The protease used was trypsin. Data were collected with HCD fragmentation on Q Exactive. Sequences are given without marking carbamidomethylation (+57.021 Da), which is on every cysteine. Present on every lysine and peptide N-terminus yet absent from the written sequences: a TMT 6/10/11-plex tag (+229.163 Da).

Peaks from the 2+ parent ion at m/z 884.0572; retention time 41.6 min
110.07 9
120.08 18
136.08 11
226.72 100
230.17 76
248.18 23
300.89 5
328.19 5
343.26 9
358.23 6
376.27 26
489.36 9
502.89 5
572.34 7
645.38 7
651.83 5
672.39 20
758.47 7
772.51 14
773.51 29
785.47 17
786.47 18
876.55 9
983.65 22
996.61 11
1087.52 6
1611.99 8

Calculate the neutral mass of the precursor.
The m/z less the proton mass (1.00728), all multiplied by 2, is 1766.100 Da.

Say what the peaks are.
230.17 = tag ion; 343.26 = b1+; 376.27 = y1+; 489.36 = y2+; 672.39 = b4+; 772.51 = y5+; 785.47 = b5+

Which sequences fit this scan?
INNTLPLPSVLK - secure, 99%

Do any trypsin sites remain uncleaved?
None were missed.